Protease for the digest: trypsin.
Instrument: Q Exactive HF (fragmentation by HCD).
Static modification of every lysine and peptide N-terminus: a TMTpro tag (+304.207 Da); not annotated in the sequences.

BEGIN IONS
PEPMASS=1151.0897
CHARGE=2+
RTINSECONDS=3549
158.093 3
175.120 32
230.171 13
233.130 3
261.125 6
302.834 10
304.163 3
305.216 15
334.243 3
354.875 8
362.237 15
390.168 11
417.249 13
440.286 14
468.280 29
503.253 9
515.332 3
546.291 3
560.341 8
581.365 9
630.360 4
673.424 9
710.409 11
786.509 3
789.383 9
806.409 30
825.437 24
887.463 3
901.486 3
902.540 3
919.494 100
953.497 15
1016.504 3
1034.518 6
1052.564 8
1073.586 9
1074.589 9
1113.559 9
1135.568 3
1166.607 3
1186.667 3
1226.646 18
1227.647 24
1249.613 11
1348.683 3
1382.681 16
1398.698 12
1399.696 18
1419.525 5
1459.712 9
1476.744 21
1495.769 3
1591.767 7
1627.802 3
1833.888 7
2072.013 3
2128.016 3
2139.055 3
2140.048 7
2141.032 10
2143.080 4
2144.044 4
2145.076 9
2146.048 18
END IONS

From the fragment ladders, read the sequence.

Precursor (2+) at m/z 1151.0897: neutral mass 2300.165 Da.

Series: y; read from: C-terminus; start: water plus a proton (19.018):
y1 175.120: +156.102 = R
y2 304.163: +129.043 = E
y3 417.249: +113.086 = L/I
y4 546.291: +129.042 = E
y6 806.409: +260.118 = tentatively L/I + M(+15.99), or P + Y, order unknown
y7 919.494: +113.085 = L/I
y8 1034.518: +115.024 = D
y9 1135.568: +101.050 = T
y10 1249.613: +114.045 = N
y11 1348.683: +99.070 = V
y12 1476.744: +128.061 = Q
y13 1591.767: +115.023 = D
y15 1833.888: +242.121 = tentatively E + L/I, or N + Q, order unknown
The gap from the last y ion to the whole peptide (MH+) is 467.28, which corresponds to Y with the terminal +304.21

The b-ion series, read from the N-terminus, with a start of 1.007 (one proton):
b1 468.280: +467.273 = Y with the terminal +304.21
b2 581.365: +113.085 = L/I
b3 710.409: +129.044 = E
b4 825.437: +115.028 = D
b5 953.497: +128.060 = Q
b6 1052.564: +99.067 = V
b7 1166.607: +114.043 = N
b9 1382.681: +216.074 = tentatively C + L/I, or D + T, or E + S, order unknown
b10 1495.769: +113.088 = L/I

What the steps support is YLEDQVNTDL{260.118}ELER; they leave the rest open. L is written for L/I.

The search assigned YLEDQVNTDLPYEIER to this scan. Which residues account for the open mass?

- PY: calculated 260.116, observed 260.118
Whole peptide: calculated 2300.150 Da, measured 2300.165.

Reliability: 99%
Peak assignments: y1-17 158.09, y1 175.12, internal PY-28 233.13, internal PY 261.13, y2 304.16, tag ion 305.22, internal PYE 390.17, y3 417.25, a1 440.29, b1 468.28, internal LPYE 503.25, y4 546.29, b2 581.37, b3 710.41, y6-17 789.38, y6 806.41, b4 825.44, y7-18 901.49, y7 919.49, b5 953.50, y8-18 1016.50, y8 1034.52, b6 1052.56, y9 1135.57, b7 1166.61, y10 1249.61, y11 1348.68, b9 1382.68, y12-17 1459.71, y12 1476.74, b10 1495.77, y13 1591.77, y15 1833.89